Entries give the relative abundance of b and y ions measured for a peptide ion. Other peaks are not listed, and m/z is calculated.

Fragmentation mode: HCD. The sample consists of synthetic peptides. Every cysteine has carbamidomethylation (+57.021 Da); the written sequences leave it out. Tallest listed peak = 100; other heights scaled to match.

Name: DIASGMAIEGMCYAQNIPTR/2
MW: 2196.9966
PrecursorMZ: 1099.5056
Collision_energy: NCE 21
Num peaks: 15
373.2194 100 y(3)
486.3035 11 y(4)
575.2494 8 b(6)
600.3464 9 y(5)
646.2865 23 b(7)
728.4050 20 y(6)
759.3705 23 b(8)
799.4421 9 y(7)
888.4131 19 b(9)
949.9315 10 y(17)++
985.4501 12 y(18)++
1076.4751 18 b(11)
1122.5360 19 y(9)
1310.5980 27 y(11)
1439.6406 20 y(12)

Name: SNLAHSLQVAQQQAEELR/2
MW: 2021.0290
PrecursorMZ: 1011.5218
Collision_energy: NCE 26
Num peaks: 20
175.1190 36 y(1)
288.2030 17 y(2)
315.1663 21 b(3)
386.2034 14 b(4)
523.2623 82 b(5)
610.2944 43 b(6)
723.3784 46 b(7)
818.9237 84 y(14)++
851.4370 67 b(8)
854.4423 19 y(15)++
873.4424 36 y(7)
910.9843 16 y(16)++
950.5054 63 b(9)
1001.5010 38 y(8)
1021.5425 35 b(10)
1072.5382 100 y(9)
1171.6066 64 y(10)
1299.6652 47 y(11)
1412.7493 55 y(12)
1499.7812 50 y(13)

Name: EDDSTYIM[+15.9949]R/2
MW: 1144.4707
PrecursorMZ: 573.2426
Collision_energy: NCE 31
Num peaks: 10
175.1190 45 y(1)
245.0768 14 b(2)
322.1544 52 y(2)
360.1038 8 b(3)
435.2384 74 y(3)
598.3018 100 y(4)
699.3494 59 y(5)
786.3815 41 y(6)
901.4084 42 y(7)
1016.4354 9 y(8)

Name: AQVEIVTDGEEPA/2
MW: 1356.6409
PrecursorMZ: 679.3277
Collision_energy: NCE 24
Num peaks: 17
187.1077 100 y(2)
200.1030 10 b(2)
299.1714 7 b(3)
316.1503 5 y(3)
428.2140 12 b(4)
502.2144 3 y(5)
541.2980 21 b(5)
617.2413 3 y(6)
640.3665 20 b(6)
718.2890 14 y(7)
741.4141 5 b(7)
817.3574 7 y(8)
856.4411 4 b(8)
913.4625 2 b(9)
930.4415 2 y(9)
1042.5051 10 b(10)
1171.5477 17 b(11)

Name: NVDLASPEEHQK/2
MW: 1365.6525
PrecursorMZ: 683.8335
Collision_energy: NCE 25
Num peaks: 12
147.1128 9 y(1)
214.1186 56 b(2)
329.1456 53 b(3)
442.2296 14 b(4)
513.2667 24 b(5)
577.2778 39 y(10)++
600.2988 10 b(6)
767.3682 69 y(6)
854.4003 100 y(7)
925.4374 68 y(8)
1038.5215 19 y(9)
1153.5483 68 y(10)